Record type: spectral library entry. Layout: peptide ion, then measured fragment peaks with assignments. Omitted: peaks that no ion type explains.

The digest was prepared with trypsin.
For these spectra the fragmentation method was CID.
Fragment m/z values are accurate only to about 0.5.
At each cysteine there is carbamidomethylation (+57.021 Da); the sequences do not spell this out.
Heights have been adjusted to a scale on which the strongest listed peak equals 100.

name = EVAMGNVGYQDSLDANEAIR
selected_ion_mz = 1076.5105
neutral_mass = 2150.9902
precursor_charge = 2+
  602.3:14% <b6 or y5>
  673.4:18% <y6>
  674.4:7% <y6 13C>
  683.3:17% <b7-H2O>
  684.3:18% <b7-NH3>
  701.3:6% <b7>
  788.4:28% <y7>
  789.3:12% <y7 13C>
  861.7:6% <y16++>
  901.5:8% <y8>
  904.4:10% <b9-NH3>
  921.4:5% <b9>
  927.2:23% <y17++>
  988.5:22% <y9>
  989.5:10% <y9 13C>
  1103.5:30% <y10>
  1104.5:16% <y10 13C>
  1213.5:7% <y11-H2O>
  1214.6:12% <y11-NH3>
  1215.6:6% <y11-NH3 13C>
  1231.6:29% <y11>
  1232.6:18% <y11 13C>
  1364.6:6% <b13>
  1394.6:19% <y12>
  1395.8:11% <y12 13C>
  1433.7:6% <y13-H2O>
  1434.7:8% <y13-NH3>
  1451.7:100% <y13>
  1452.7:60% <y13 13C>
  1479.7:6% <b14>
  1550.7:19% <y14 or b15>
  1721.8:9% <y16>
  1722.8:10% <y16 13C>
Estimated probability: 0.90

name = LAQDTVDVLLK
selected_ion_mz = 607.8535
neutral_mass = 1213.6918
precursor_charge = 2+
  260.3:10% <y2>
  313.3:7% <b3>
  373.4:24% <y3>
  428.3:12% <b4>
  472.4:32% <y4>
  515.9:100% <y9++>
  529.3:12% <b5>
  587.4:8% <y5>
  686.5:41% <y6>
  743.4:10% <b7>
  787.6:50% <y7>
  884.6:16% <y8-H2O>
  902.6:91% <y8>
  903.5:14% <y8 13C>
  1013.6:14% <y9-NH3>
  1030.6:45% <y9>
  1068.6:8% <b10>
  1101.7:11% <y10>
Estimated probability: 0.99